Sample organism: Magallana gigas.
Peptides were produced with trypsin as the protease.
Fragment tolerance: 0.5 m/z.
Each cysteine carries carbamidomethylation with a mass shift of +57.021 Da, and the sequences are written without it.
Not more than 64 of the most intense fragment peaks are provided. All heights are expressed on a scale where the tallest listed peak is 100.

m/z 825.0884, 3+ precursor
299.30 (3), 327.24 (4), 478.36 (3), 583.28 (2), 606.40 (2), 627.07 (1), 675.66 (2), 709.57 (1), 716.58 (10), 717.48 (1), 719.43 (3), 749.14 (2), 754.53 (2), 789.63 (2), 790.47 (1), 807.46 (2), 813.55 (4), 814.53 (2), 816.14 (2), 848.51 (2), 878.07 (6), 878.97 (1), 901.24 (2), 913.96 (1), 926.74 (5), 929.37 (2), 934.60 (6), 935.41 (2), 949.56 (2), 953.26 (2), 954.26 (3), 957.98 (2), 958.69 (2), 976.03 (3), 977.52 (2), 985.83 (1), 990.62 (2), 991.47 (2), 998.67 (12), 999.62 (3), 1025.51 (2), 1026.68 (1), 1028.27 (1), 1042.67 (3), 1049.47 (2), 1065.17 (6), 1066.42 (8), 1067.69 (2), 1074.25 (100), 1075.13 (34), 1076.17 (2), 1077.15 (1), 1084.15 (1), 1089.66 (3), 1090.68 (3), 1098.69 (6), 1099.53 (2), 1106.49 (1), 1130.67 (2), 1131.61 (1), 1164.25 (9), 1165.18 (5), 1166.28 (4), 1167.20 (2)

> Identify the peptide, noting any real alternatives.
AAAIPVVSQDDKTAEEEIQSLMK (0.99)

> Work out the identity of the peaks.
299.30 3 a4
327.24 4 b4
478.36 3 y4
583.28 2 ?
606.40 2 y5
627.07 1 ?
675.66 2 ?
709.57 1 ?
716.58 10 y19³⁺
717.48 1 ?
719.43 3 y6
749.14 2 b15²⁺
754.53 2 ?
789.63 2 ?
790.47 1 ?
807.46 2 ?
813.55 4 b16²⁺
814.53 2 ?
816.14 2 ?
848.51 2 ?
878.07 6 b17²⁺
878.97 1 ?
901.24 2 ?
913.96 1 ?
926.74 5 y16²⁺
929.37 2 ?
934.60 6 ?
935.41 2 ?
949.56 2 ?
953.26 2 ?
954.26 3 ?
957.98 2 ?
958.69 2 ?
976.03 3 y17²⁺
977.52 2 y8
985.83 1 ?
990.62 2 ?
991.47 2 ?
998.67 12 b19²⁺
999.62 3 ?
1025.51 2 ?
1026.68 1 ?
1028.27 1 ?
1042.67 3 ?
1049.47 2 ?
1065.17 6 y19-H2O²⁺
1066.42 8 ?
1067.69 2 b11
1074.25 100 y19²⁺
1075.13 34 ?
1076.17 2 ?
1077.15 1 ?
1084.15 1 ?
1089.66 3 ?
1090.68 3 ?
1098.69 6 b21²⁺
1099.53 2 ?
1106.49 1 ?
1130.67 2 ?
1131.61 1 ?
1164.25 9 b22²⁺
1165.18 5 ?
1166.28 4 ?
1167.20 2 ?

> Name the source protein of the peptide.
Regulator of microtubule dynamics protein 2 (A0A8W8I2W4), residues 349 to 371; it is shared, with other genes numbering 1.

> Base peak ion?
The ion observed at m/z 1074.25 is y19²⁺. It represents the last 19 residues (PVVSQDDKTAEEEIQSLMK), charge 2+.

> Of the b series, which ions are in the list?
b4, b11, b15, b16, b17, b19, b21 and b22.